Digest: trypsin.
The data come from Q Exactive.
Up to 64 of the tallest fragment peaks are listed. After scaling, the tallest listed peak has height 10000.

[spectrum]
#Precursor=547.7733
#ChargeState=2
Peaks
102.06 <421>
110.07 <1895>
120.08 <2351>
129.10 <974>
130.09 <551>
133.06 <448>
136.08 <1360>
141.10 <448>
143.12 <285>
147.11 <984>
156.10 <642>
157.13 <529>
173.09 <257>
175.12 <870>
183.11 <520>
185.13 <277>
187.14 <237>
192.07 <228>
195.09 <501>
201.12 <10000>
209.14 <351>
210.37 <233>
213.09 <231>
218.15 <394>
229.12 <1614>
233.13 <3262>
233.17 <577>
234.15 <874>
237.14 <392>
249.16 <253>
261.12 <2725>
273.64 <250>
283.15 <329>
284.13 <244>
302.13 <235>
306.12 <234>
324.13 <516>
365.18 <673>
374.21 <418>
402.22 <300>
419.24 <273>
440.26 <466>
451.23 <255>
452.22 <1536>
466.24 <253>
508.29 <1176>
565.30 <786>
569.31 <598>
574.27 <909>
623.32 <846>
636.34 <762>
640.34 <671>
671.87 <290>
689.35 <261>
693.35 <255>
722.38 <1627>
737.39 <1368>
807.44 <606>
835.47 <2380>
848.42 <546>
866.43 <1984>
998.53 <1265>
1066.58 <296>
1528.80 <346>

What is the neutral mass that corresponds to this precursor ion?
The neutral mass is 1093.532 Da, from (m/z − 1.00728) × 2.

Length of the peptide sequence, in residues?
Peptide length = 10 residues.

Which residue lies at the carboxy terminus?
That is lysine (K).

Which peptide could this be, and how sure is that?
DIETALSMSK - 99%

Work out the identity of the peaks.
- 147.11: y1
- 234.15: y2
- 365.18: y3
- 452.22: y4
- 565.30: y5
- 636.34: y6
- 737.39: y7
- 866.43: y8
- 229.12: b2
- 129.10: y1-H2O
- 130.09: y1-NH3
- 848.42: y8-H2O
- 201.12: a2
- 284.13: internal ETA-H2O
- 302.13: internal ETA
- 102.06: immonium E